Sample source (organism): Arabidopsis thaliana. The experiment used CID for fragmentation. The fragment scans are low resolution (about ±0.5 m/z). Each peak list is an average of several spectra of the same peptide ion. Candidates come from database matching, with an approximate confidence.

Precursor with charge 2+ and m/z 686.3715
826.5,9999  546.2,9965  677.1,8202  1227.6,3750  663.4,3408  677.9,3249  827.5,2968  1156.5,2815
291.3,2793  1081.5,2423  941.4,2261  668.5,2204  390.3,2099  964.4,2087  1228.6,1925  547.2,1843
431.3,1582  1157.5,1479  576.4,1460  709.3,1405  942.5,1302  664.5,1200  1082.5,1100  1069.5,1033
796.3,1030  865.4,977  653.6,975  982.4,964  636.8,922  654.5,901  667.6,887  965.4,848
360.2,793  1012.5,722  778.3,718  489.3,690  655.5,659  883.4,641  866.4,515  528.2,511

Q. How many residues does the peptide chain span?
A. 11 residues long.

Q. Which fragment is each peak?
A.
291.3  y1+
390.3  y2+
489.3  y3+
576.4  y4+
663.4  y5+
826.5  y6+
941.4  y7+
1012.5  y8+
1069.5  y9+
1156.5  y10+
360.2  b3+
431.3  b4+
546.2  b5+
709.3  b6+
796.3  b7+
883.4  b8+
982.4  b9+
1081.5  b10+
528.2  b5-H2O+
778.3  b7-H2O+
865.4  b8-H2O+
964.4  b9-H2O+
677.1  parent-H2O++
547.2  b5+ 13C
664.5  y5+ 13C
827.5  y6+ 13C
866.4  b8-H2O+ 13C
942.5  y7+ 13C
965.4  b9-H2O+ 13C
1082.5  b10+ 13C
1157.5  y10+ 13C

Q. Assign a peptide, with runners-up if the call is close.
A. (itraq4)-ASGADYSSVVK(itraq4) (confidence 0.99)